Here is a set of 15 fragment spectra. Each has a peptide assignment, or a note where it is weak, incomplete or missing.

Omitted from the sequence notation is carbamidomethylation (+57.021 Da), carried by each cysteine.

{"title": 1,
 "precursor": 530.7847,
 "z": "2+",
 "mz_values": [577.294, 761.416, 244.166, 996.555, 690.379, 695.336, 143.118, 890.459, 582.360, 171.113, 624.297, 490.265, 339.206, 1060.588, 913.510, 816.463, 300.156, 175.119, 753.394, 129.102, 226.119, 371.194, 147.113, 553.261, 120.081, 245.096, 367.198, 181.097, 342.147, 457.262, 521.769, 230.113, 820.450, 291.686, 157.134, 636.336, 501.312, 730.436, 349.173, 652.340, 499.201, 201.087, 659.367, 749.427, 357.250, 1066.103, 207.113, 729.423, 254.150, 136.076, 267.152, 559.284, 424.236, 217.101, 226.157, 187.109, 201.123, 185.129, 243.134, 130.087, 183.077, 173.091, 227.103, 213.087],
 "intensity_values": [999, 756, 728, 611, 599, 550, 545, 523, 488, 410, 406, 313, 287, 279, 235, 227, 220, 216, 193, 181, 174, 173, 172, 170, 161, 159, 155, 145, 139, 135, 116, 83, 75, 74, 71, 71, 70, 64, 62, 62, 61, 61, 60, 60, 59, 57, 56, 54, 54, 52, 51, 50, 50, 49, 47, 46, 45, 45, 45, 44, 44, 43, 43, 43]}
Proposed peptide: GLEALSSLDR
Probability: 0.99
Also possible: none
Chemical formula: C44H77N13O17 | Explained intensity: 39% | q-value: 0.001 | Observed mass: 1059.555 Da
Annotation:
  143.118 a2
  171.113 b2
  175.119 y1
  300.156 b3
  371.194 b4
  490.265 y4
  559.284 y5-H2O
  577.294 y5
  690.379 y6
  761.416 y7
  890.459 y8

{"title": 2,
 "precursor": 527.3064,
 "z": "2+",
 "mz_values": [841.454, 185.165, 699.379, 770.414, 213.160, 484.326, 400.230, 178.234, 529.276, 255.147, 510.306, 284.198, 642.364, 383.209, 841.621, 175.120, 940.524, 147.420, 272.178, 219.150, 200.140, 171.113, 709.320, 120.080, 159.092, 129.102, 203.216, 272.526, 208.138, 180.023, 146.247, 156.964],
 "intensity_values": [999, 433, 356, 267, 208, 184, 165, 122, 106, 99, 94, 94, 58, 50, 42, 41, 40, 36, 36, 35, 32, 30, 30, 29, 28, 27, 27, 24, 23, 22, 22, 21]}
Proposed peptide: LVAAGLEPQR
Probability: 0.99
Also possible: none
Chemical formula: C46H80N14O14 | Explained intensity: 75% | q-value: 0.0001 | Observed mass: 1052.598 Da
Annotation:
  171.113 int VA
  175.120 y1
  185.165 a2
  213.160 b2
  284.198 b3
  383.209 y3-NH3
  400.230 y3
  529.276 y4
  642.364 y5
  699.379 y6
  770.414 y7
  841.454 y8
  940.524 y9

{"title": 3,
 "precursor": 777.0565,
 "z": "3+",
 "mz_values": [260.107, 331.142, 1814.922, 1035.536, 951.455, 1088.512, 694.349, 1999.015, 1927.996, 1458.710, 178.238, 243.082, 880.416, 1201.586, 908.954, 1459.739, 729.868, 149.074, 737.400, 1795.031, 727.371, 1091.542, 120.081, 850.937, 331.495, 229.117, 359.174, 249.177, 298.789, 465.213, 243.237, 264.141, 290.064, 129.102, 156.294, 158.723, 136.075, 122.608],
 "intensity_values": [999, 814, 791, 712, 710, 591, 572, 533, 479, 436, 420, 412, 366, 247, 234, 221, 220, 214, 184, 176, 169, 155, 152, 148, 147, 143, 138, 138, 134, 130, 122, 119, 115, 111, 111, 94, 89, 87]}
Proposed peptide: MQAALDLQSGILHAADERDFK
Probability: 0.99
Also possible: none
Chemical formula: C100H161N29O33S | Explained intensity: 71% | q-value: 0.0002 | Observed mass: 2328.148 Da
Annotation:
  120.081 Imm-F
  129.102 y1-H2O
  229.117 int LD
  243.082 b2-NH3
  260.107 b2
  331.142 b3
  694.349 y5
  729.868 y13++
  880.416 y7
  951.455 y8
  1035.536 y19++
  1088.512 y9
  1201.586 y10
  1458.710 y13
  1814.922 y16
  1927.996 y17
  1999.015 y18

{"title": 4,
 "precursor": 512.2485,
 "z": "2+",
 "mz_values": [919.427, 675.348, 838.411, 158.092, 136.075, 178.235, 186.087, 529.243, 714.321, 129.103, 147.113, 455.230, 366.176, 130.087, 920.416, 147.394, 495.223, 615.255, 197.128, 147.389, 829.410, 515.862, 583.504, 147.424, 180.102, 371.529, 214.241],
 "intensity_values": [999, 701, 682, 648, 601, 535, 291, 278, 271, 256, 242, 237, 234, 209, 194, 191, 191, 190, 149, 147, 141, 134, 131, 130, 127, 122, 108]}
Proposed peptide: NAYHEVYK
Probability: 0.99
Also possible: none
Chemical formula: C47H66N12O14 | Explained intensity: 59% | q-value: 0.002 | Observed mass: 1022.482 Da
Annotation:
  129.103 y1-H2O
  130.087 y1-NH3
  136.075 Imm-Y
  147.113 y1
  158.092 a2
  186.087 b2
  366.176 int HEV
  455.230 y7++
  529.243 int YHEV
  615.255 b5
  675.348 y5
  714.321 b6
  838.411 y6

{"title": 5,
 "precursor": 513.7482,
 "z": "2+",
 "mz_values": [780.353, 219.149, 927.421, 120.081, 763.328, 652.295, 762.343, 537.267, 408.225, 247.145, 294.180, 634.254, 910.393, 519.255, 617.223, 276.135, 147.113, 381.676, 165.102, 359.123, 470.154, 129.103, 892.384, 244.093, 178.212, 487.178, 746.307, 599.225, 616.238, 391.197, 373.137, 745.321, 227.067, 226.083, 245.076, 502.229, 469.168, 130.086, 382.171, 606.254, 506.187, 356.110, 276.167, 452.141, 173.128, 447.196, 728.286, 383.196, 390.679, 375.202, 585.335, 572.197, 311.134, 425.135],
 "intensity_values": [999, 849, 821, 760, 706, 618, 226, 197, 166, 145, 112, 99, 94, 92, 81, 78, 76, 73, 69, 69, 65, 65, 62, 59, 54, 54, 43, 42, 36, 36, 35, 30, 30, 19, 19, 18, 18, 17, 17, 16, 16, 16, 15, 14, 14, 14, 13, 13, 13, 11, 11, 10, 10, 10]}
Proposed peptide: VFQDENFK
Probability: 0.99
Also possible: none
Chemical formula: C47H67N11O15 | Explained intensity: 89% | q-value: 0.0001 | Observed mass: 1025.482 Da
Annotation:
  120.081 Imm-F
  129.103 y1-H2O
  130.086 y1-NH3
  147.113 y1
  219.149 a2
  227.067 int DE-H2O
  244.093 int QD
  245.076 int DE
  247.145 b2
  276.135 int FQ
  294.180 y2
  359.123 int DEN
  373.137 int QDE
  375.202 b3
  381.676 y6-H2O++
  382.171 y6-NH3++
  390.679 y6++
  391.197 y3-NH3
  408.225 y3
  487.178 int QDEN
  506.187 int DENF
  519.255 y4-H2O
  537.267 y4
  652.295 y5
  762.343 y6-H2O
  763.328 y6-NH3
  780.353 y6
  910.393 y7-NH3
  927.421 y7

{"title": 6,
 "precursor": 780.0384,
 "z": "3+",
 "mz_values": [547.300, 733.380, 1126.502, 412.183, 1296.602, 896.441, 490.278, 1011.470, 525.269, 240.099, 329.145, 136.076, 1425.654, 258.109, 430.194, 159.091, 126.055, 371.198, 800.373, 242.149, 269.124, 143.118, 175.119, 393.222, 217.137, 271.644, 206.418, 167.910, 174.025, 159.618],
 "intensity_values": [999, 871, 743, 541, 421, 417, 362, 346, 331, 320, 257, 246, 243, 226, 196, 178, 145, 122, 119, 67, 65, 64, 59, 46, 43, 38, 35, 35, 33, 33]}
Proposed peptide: (+42.01)-TNATIQEIEGIDDYWGPAFR
Probability: 0.99
Also possible: none
Chemical formula: C105H152N26O35 | Explained intensity: 92% | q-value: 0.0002 | Observed mass: 2337.093 Da
Annotation:
  136.076 Imm-Y
  159.091 Imm-W
  175.119 y1
  240.099 b2-H2O
  242.149 int IQ
  258.109 b2
  329.145 b3
  393.222 y3
  412.183 b4-H2O
  430.194 b4
  490.278 y4
  525.269 b5-H2O
  547.300 y5
  733.380 y6
  800.373 b7
  896.441 y7
  1011.470 y8
  1126.502 y9
  1296.602 y11
  1425.654 y12

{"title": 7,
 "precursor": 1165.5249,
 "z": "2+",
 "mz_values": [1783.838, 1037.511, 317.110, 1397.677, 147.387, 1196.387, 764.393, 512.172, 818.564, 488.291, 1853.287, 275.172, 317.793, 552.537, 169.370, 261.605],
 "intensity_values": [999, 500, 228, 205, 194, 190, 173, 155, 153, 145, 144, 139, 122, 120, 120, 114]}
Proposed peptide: SNDETPSTTSTTASWFENVQK
Probability: 0.90
Also possible: none
Chemical formula: C98H148N26O40 | Explained intensity: 65% | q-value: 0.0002 | Observed mass: 2329.035 Da
Annotation:
  275.172 y2
  317.110 b3
  488.291 y4
  764.393 y6
  1037.511 y8
  1397.677 y12
  1783.838 y16

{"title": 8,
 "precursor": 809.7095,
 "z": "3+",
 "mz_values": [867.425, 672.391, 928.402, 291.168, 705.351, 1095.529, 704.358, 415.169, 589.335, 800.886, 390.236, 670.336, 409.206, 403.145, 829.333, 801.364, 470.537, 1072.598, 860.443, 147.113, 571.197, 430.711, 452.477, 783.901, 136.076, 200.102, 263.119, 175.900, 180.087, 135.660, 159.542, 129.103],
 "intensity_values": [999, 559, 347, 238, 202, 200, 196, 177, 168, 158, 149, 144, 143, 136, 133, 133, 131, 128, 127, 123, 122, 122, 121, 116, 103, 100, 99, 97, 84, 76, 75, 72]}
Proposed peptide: QSDEQTASVVTDADIYDAQVSGK
Probability: 0.90
Also possible: none
Chemical formula: C100H159N27O43 | Explained intensity: 53% | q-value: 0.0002 | Observed mass: 2426.107 Da
Annotation:
  129.103 y1-H2O
  136.076 Imm-Y
  147.113 y1
  200.102 int AQ
  291.168 y3
  390.236 y4
  403.145 int TDAD
  571.197 b5-NH3
  589.335 y6
  704.358 y7
  829.333 b8-H2O
  867.425 y8
  928.402 b9-H2O
  1095.529 y10

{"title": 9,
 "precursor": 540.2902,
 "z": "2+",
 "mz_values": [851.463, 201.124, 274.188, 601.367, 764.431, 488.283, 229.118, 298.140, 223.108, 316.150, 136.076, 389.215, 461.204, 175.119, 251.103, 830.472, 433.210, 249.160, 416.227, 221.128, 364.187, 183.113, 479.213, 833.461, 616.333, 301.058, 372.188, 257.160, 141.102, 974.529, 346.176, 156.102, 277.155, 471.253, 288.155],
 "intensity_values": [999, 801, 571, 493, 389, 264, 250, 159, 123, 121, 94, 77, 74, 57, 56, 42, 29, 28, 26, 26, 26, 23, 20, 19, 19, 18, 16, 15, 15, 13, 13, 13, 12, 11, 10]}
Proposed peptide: DLSYIVDVR
Probability: 0.99
Also possible: none
Chemical formula: C48H78N12O16 | Explained intensity: 95% | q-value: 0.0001 | Observed mass: 1078.566 Da
Annotation:
  136.076 Imm-Y
  175.119 y1
  201.124 a2
  223.108 int SY-CO
  229.118 b2
  249.160 int YI-CO
  251.103 int SY
  257.160 y2-NH3
  274.188 y2
  277.155 int YI
  288.155 a3
  298.140 b3-H2O
  316.150 b3
  346.176 int LSY-H2O
  364.187 int LSY
  372.188 y3-NH3
  389.215 y3
  461.204 b4-H2O
  471.253 y4-NH3
  479.213 b4
  488.283 y4
  601.367 y5
  764.431 y6
  851.463 y7

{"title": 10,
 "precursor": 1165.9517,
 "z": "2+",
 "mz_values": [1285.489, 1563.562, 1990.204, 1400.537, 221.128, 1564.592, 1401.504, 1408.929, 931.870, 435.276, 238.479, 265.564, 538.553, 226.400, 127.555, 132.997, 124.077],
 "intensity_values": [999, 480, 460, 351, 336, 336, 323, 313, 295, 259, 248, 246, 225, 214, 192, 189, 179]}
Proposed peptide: TFDQFEYDGCDNCDEFLR
Probability: 0.60
Also possible: another sequence or form - 0.40
Observed mass: 2329.889 Da
Annotation:
  221.128 a2
  435.276 y3
  1285.489 y10
  1400.537 y11
  1563.562 y12

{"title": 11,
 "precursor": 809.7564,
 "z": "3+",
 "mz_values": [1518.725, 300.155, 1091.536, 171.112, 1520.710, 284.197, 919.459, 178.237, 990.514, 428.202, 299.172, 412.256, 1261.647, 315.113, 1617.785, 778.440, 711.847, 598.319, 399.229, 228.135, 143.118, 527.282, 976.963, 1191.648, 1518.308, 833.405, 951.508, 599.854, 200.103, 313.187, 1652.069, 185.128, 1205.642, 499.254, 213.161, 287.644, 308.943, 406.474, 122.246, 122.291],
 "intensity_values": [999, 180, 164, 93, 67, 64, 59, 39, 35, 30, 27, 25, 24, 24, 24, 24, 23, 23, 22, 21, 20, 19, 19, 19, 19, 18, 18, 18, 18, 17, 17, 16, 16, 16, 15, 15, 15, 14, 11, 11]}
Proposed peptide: VAEVQAIVVPCGITASSSPEERK
Probability: 0.90
Also possible: none
Chemical formula: C103H175N29O36S | Explained intensity: 81% | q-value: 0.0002 | Observed mass: 2426.247 Da
Annotation:
  143.118 a2
  171.112 b2
  185.128 int AI
  200.103 int QA
  213.161 int IV
  228.135 int VQ
  284.197 int AIV
  299.172 int VQA
  300.155 b3
  313.187 int QAI
  315.113 int PCG
  399.229 b4
  412.256 int VQAI
  527.282 b5
  598.319 b6
  919.459 y8
  1091.536 y10
  1205.642 b12-H2O
  1261.647 y12
  1518.725 y14
  1617.785 y15

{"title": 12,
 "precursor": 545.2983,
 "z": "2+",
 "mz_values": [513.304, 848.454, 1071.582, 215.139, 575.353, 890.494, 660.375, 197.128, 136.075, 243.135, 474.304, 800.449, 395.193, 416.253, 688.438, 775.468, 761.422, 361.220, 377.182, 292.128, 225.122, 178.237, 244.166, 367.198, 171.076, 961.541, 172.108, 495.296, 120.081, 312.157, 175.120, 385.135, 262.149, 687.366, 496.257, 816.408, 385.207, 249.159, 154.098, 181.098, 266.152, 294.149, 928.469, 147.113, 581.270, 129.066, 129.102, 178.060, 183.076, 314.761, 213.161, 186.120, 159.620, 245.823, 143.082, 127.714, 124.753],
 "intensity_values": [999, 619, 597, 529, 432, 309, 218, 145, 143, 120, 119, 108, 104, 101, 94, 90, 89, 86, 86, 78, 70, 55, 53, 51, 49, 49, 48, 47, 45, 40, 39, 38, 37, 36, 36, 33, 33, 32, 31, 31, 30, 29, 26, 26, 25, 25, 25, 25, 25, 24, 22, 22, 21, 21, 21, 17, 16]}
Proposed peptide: QADSLTLVSR
Probability: 0.99
Also possible: none
Chemical formula: C45H80N14O17 | Explained intensity: 22% | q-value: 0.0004 | Observed mass: 1088.582 Da
Annotation:
  172.108 a2
  175.120 y1
  183.076 b2-NH3
  262.149 y2
  361.220 y3
  385.135 b4-NH3
  474.304 y4
  575.353 y5
  688.438 y6
  775.468 y7
  890.494 y8
  961.541 y9

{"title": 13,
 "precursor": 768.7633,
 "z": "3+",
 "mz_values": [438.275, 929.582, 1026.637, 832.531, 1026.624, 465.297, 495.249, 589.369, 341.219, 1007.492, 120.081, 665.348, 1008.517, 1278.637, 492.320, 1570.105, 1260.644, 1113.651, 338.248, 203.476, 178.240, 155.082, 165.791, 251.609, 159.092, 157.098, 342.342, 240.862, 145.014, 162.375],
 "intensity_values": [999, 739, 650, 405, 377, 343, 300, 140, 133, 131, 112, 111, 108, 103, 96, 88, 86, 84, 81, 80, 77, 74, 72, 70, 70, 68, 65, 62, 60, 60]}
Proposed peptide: FPAPQHDLTLASPPPLLAPPPK
Probability: 0.90
Also possible: none
Chemical formula: C110H170N26O28 | Explained intensity: 74% | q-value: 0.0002 | Observed mass: 2303.268 Da
Annotation:
  120.081 Imm-F
  341.219 y3
  438.275 y4
  465.297 y9++
  492.320 int PPLLA
  495.249 b9-H2O++
  589.369 int PPPLLA
  832.531 y8
  929.582 y9
  1007.492 b9
  1026.637 y10
  1113.651 y11
  1260.644 b12-H2O
  1278.637 b12

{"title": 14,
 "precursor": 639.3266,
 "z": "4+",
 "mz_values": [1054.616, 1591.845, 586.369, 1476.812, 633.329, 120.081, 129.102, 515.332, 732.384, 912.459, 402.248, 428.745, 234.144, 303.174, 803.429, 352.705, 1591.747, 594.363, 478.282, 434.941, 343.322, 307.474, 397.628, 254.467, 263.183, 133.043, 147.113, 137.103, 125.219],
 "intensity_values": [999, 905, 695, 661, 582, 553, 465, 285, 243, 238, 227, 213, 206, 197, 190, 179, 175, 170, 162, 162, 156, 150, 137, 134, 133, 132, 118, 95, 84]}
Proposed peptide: LKEDFVACDSSDDRPLIIFVSK
Probability: 0.90
Also possible: none
Chemical formula: C113H180N28O37S | Explained intensity: 49% | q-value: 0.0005 | Observed mass: 2553.277 Da
Annotation:
  120.081 Imm-F
  129.102 y1-H2O
  133.043 Imm-C(cam)
  147.113 y1
  234.144 y2
  594.363 y10++
  633.329 b5
  732.384 b6
  803.429 b7
  1476.812 y13
  1591.845 y14

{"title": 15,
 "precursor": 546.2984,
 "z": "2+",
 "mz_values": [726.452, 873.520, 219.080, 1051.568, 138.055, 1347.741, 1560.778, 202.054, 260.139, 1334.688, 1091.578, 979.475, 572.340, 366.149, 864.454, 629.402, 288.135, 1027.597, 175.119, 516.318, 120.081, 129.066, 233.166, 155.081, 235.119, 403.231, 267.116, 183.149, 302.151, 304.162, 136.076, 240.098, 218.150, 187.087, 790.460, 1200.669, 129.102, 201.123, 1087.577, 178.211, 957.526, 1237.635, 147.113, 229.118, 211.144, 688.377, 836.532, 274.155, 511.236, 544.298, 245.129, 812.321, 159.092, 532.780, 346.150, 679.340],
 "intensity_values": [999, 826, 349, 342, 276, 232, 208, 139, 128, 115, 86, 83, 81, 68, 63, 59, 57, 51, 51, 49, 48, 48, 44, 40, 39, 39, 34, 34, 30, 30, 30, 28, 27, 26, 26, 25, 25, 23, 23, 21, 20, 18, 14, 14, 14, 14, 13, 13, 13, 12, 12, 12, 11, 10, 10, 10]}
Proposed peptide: AM(+15.99)FPLIVER
Probability: 0.99
Also possible: none
Chemical formula: C50H82N12O13S | Explained intensity: 53% | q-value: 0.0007 | Observed mass: 1090.582 Da
Annotation:
  120.081 Imm-F
  155.081 b2-CH4SO
  175.119 y1
  183.149 int PL-CO
  201.123 int VE-CO
  211.144 int PL
  219.080 b2
  229.118 int VE
  245.129 int FP
  302.151 b3-CH4SO
  304.162 y2
  366.149 b3
  403.231 y3
  516.318 y4
  629.402 y5
  726.452 y6
  873.520 y7

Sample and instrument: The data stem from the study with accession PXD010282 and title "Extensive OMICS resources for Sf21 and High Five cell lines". Organisms in this study: Spodoptera frugiperda and Trichoplusia ni. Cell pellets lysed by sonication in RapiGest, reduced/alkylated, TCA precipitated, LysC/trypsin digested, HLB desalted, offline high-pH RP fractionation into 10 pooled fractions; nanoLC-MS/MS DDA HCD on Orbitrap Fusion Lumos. Proteins were cut into peptides with trypsin. The software merged each recognised isotope cluster into one peak at charge 1.